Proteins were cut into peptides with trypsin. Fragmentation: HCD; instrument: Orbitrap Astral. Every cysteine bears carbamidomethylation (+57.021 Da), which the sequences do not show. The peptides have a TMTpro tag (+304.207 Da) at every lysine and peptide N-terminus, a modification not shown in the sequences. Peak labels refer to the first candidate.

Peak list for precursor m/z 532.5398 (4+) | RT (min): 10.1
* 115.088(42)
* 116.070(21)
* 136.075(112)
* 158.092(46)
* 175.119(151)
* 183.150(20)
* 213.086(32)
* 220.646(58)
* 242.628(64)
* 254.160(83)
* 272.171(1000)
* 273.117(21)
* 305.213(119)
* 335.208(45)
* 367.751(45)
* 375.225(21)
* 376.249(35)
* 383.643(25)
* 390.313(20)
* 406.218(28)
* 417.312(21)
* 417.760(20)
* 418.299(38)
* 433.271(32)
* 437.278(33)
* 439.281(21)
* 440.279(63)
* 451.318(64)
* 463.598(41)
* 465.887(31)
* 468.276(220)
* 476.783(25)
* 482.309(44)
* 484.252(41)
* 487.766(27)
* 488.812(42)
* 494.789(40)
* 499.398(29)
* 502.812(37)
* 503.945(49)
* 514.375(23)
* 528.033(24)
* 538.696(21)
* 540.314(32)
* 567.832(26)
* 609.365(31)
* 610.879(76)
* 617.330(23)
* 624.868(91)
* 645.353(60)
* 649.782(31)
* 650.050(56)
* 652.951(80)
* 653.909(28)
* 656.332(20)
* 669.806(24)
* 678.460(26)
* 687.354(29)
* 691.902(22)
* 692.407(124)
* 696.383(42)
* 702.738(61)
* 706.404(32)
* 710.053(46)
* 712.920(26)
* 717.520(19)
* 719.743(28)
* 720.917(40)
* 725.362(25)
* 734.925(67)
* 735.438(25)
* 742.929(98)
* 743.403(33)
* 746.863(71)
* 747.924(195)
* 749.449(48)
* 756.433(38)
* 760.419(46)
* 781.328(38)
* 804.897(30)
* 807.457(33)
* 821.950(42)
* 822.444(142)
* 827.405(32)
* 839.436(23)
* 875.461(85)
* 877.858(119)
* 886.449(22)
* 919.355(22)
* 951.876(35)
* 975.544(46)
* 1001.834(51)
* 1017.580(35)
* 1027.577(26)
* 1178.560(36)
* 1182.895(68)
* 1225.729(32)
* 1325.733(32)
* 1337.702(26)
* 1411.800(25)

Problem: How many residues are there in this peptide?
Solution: 15 residues in total.

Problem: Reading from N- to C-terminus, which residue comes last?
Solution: Arginine (R).

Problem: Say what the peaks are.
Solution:
175.119	y1
272.171	y2
484.252	y4
242.628	y4^2
725.362	y12^2
468.276	b1
749.449	b4
502.812	b6^2
624.868	b8^2
1411.800	b9
706.404	b9^2
822.444	b11^2
158.092	y1-NH3
254.160	y2-H2O
747.924	b10-H2O^2
440.279	a1
528.033	parent-H2O^4
213.086	int(PD)
136.075	Imm-Y
305.213	cleaved tag

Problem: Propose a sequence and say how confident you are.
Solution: YPLAVRPFYTMPDPR
Probability: 99%

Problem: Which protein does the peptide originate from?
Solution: Aspartate--tRNA ligase, cytoplasmic (DARS1, P14868), residues 394 to 408.

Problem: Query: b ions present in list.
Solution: b1, b4, b6, b8, b9 and b11.

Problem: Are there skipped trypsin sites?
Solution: Zero missed sites.

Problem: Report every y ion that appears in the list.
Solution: y1, y2, y4 and y12.